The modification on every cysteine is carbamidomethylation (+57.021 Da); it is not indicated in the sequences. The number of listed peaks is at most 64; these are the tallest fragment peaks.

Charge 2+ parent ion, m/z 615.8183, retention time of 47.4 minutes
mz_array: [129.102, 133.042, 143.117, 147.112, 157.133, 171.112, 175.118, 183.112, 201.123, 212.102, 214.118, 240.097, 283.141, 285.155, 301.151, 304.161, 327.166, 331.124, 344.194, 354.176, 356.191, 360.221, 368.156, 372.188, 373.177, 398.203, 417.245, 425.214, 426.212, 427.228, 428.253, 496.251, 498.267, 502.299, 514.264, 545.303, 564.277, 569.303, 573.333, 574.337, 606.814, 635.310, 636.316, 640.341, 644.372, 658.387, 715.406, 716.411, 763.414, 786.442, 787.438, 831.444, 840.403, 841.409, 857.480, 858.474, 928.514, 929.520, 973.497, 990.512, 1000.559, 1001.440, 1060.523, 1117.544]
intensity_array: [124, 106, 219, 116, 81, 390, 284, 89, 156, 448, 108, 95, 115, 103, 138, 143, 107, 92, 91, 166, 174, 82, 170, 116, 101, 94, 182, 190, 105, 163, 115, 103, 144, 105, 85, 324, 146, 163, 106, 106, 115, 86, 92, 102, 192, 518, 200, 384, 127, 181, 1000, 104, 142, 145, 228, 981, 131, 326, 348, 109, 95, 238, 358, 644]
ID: LGSDAELQIER
Est. probability: 0.99
Precursor mass error: -2.5 ppm
Intensity explained: 45%
Bonds covered: 10 of 10
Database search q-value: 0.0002
Cleavage: one end was not made by the enzyme
Order taken from the database: none
Fragment matches:
m/z 175.118: y1 +R
m/z 304.161: y2 +E
m/z 417.245: y3 +I
m/z 545.303: y4 +Q
m/z 658.387: y5 +L
m/z 787.438: y6 +E
m/z 858.474: y7 +A
m/z 973.497: y8 +D
m/z 1060.523: y9 +S
m/z 1117.544: y10 +G
m/z 171.112: b2 +LG
m/z 373.177: b4 +SD
m/z 143.117: a2
m/z 606.814: p-H2O 2+
m/z 331.124: int. GSDA

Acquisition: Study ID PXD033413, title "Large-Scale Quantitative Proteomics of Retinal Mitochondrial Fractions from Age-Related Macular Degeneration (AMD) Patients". The sample was taken from Homo sapiens. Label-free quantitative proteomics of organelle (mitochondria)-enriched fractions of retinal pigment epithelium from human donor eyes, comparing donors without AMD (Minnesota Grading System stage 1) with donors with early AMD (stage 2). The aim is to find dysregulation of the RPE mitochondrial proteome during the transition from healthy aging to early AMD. The protein sample was treated with trypsin for digestion. Run on Orbitrap Fusion Lumos.